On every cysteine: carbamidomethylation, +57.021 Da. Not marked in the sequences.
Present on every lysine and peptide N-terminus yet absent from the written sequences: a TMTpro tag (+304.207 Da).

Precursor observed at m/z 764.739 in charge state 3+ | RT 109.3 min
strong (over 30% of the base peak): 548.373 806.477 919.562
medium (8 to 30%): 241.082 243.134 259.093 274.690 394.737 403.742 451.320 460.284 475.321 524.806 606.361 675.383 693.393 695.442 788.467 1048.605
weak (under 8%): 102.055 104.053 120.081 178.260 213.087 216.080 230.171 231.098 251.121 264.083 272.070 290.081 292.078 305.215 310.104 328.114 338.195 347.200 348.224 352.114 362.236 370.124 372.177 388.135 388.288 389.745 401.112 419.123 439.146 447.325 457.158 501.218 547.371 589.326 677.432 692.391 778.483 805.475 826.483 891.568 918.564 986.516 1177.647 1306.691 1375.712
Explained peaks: 102.06 [imm. E] | 104.05 [imm. M] | 120.08 [imm. F] | 231.10 [internal EE-CO] | 241.08 [internal EE-H2O] | 243.13 [internal LE] | 259.09 [internal EE] | 264.08 [internal CM-CO] | 272.07 [internal EC-H2O] | 274.69 [y2++] | 290.08 [internal EC] | 292.08 [internal CM] | 305.22 [cleaved tag] | 348.22 [y3++] | 362.24 [b1] | 370.12 [internal EEE-H2O] | 372.18 [internal LEE] | 388.14 [internal EEE] | 401.11 [internal EEC-H2O] | 419.12 [internal EEC] | 439.15 [internal CMF] | 447.33 [a2] | 451.32 [y1] | 475.32 [b2] | 501.22 [internal LEEE] | 548.37 [y2] | 606.36 [b3] | 675.38 [b4-H2O] | 677.43 [y3-H2O] | 693.39 [b4] | 695.44 [y3] | 778.48 [a5] | 788.47 [b5-H2O] | 806.48 [b5] | 826.48 [y4] | 891.57 [a6] | 919.56 [b6] | 986.52 [y5] | 1048.61 [b7] | 1177.65 [b8] | 1306.69 [b9]
Possible identities:
* GIMSILEEECMFPK (confidence 0.99)
PTMs: only the fixed ones
Theoretical neutral mass: 2291.1861 Da
Share of listed intensity explained: 79%
Bond coverage: 13 of 13
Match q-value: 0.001
Observed mass: 2291.195 Da
Cleavage: one end was not made by the enzyme
Residues whose order the peaks leave open: none

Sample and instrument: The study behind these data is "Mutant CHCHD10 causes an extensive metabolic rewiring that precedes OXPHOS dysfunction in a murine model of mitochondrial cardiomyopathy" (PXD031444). The sample was prepared from Mus musculus. The sample: material: heart. Digestion of the proteins employed trypsin. Fragmentation by HCD; spectra measured on Orbitrap Fusion Lumos.